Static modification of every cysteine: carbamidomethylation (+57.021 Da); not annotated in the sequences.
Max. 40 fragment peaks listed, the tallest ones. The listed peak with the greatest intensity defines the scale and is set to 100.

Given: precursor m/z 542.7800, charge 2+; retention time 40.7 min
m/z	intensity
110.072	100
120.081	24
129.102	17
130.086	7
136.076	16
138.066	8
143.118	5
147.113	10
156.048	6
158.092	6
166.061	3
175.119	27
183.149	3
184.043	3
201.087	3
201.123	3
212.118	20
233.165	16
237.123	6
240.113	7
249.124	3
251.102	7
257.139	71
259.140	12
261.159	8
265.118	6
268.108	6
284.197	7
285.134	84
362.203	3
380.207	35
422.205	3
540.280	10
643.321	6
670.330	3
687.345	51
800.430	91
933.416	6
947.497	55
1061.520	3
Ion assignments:
imm(H)	110.072
imm(F)	120.081
imm(Y)	136.076
y1-NH3+	158.092
y1+	175.119
internal FI-CO	233.165
internal TY-CO	237.123
internal FT	249.124
a2+	257.139
y2-NH3+	259.140
internal FI	261.159
internal TY	265.118
b2+	285.134
b3-H2O+	380.207
y3-NH3+	422.205
y4+	540.280
y5+	687.345
y6+	800.430
y7+	947.497
Suggested sequence: HFIFTYTR - 99%
Molecular formula: C53H73N13O12 | Calculated mass: 1083.5502 Da | Precursor error: -4.3 ppm | Bonds covered: 5 of 7 | Protein match: Leucine-rich repeat-containing protein 42 (LRRC42, Q9Y546) | Protein positions: 71-78 | Protein's organism: Homo sapiens

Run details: The sample was taken from Homo sapiens. Fragmentation | HCD.